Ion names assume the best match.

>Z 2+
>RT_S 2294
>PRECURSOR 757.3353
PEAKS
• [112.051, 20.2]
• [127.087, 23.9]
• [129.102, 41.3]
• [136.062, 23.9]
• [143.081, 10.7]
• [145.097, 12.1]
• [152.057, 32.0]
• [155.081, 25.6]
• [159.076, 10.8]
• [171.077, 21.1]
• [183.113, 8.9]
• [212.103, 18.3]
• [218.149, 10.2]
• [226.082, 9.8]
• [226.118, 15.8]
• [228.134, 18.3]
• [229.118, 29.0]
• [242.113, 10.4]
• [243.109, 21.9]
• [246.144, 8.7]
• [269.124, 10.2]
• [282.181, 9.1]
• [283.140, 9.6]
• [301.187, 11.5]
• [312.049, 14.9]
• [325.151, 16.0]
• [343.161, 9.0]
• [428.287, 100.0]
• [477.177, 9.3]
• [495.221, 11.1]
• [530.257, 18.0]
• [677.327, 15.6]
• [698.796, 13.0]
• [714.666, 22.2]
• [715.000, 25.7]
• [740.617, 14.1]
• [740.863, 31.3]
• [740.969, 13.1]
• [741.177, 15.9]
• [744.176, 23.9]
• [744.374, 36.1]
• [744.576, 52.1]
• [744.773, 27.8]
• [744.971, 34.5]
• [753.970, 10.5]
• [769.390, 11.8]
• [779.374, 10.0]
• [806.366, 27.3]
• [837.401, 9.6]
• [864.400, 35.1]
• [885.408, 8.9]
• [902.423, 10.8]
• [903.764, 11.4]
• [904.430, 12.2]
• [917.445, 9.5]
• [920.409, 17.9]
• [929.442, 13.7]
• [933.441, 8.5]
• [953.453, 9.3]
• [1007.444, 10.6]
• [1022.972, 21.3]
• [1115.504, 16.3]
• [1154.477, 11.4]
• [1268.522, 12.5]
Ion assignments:
y2 +QV	246.144
b2 +AS	159.076
b5 +QKD	530.257
b6 +F	677.327
b7 +E	806.366
b8 +N	920.409
b9 +S	1007.444
b10 +M(+15.99)	1154.477
b11 +N	1268.522
b12^2 +Q	698.796
y2-H2O	228.134
y2-NH3	229.118
y3-NH3	343.161
b3-H2O	269.124
b9-H2O^2	495.221
Proposed peptide: ASQKDFENSM(+15.99)NQV
Reliability: secure
Modified residues: oxidation on M10; Mass error: +3.0 ppm; Share of listed intensity explained: 19%; Source protein: Enoyl-CoA delta isomerase 2 (ECI2, O75521); Protein's organism: Homo sapiens; Precursor neutral mass: 1512.656 Da

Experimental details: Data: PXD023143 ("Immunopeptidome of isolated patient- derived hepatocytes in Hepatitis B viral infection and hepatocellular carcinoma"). Source species: Homo sapiens. Sample conditions: extract: HLA-I bound peptides (immunoprecipitation). The peptides under study were measured in the absence of a protease digestion step. Data were collected with HCD fragmentation on Orbitrap Fusion Lumos.